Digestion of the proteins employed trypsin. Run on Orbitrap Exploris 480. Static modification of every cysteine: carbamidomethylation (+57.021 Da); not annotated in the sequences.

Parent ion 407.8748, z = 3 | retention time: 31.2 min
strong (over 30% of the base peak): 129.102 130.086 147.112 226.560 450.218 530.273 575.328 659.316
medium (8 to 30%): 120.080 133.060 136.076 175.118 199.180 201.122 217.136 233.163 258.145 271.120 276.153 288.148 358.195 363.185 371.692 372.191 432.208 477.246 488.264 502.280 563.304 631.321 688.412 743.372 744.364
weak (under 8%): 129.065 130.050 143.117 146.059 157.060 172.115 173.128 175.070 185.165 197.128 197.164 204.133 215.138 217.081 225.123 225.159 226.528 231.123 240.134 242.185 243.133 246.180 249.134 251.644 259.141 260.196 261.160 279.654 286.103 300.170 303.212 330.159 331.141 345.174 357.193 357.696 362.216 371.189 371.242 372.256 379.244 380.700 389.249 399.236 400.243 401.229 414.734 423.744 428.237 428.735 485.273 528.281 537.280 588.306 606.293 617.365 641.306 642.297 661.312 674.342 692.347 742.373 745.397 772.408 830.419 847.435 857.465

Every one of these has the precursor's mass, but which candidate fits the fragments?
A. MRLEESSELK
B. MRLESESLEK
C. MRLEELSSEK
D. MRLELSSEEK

Final answer: C, MRLEELSSEK. Totals of matched b and y ions: 10 for A, 7 for B, 13 for C and 7 for D.

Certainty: 99%
Explained peaks:
ion	m/z
y1	147.112
y2	276.153
y3	363.185
y4	450.218
y5	563.304
y6	692.347
b2	288.148
b3	401.229
b3++	201.122
b4	530.273
b5	659.316
b5++	330.159
b6	772.408
y1-H2O	129.102
y1-NH3	130.086
y2-H2O	258.145
y3-H2O	345.174
y4-H2O	432.208
y6-H2O	674.342
y9-NH3++	537.280
b2-NH3	271.120
b5-H2O	641.306
b5-NH3	642.297
a4	502.280
a5	631.321
RLE internal	399.236